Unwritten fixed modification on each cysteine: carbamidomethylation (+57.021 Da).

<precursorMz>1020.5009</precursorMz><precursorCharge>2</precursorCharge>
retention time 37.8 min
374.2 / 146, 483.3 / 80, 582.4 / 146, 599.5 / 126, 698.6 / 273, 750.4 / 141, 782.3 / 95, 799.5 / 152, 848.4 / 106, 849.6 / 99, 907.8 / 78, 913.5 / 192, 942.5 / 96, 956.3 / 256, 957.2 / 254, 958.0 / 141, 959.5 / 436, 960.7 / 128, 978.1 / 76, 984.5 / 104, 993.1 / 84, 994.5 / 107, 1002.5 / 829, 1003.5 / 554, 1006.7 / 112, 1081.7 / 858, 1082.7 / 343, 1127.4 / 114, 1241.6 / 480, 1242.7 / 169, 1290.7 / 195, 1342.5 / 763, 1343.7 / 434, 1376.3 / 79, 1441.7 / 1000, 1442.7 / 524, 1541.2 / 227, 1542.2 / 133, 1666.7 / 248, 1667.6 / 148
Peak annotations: 374.2 is y(3) +AQR | 750.4 is y(6) +FND | 913.5 is y(7) +Y | 984.5 is y(8) +A | 1081.7 is y(9) +P | 1241.6 is y(10) +C | 1342.5 is y(11) +T | 1441.7 is y(12) +V | 599.5 is b(6) | 698.6 is b(7) +V | 799.5 is b(8) +T | 959.5 is b(9) +C | 1290.7 is b(12) +PAY | 483.3 is b(5)-NH3 | 582.4 is b(6)-NH3 | 942.5 is b(9)-NH3 | 960.7 is b(9) 13C | 1082.7 is y(9) 13C | 1242.7 is y(10) 13C | 1343.7 is y(11) 13C | 1442.7 is y(12) 13C
Shortlist:
- KVSNAVVTCPAYFNDAQR (0.99)
Mods: only the fixed ones
Calculated monoisotopic mass: 2038.9895 Da
Mass error: -1.1 ppm
Matched intensity: 64%
Backbone bonds with an ion: 8 of 17
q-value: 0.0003
From protein: Heat shock 70 kDa protein, mitochondrial, putative (Tb06.4F7.750, Q585X3)
Protein's organism: Trypanosoma brucei
Neutral mass: 2038.987 Da
Order not fixed by the main ion series: K1-V6, F13-D15, A16-R18

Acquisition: The biological source of the sample is Trypanosoma brucei. The sample: material: bloodstream-form cells, affinity-purified protein complexes; extract: tandem affinity purification eluate. Proteins were subjected to digestion with trypsin. Mass spectrometer LTQ Orbitrap, fragmentation CID. MS2 resolution: low (0.5 m/z tolerance).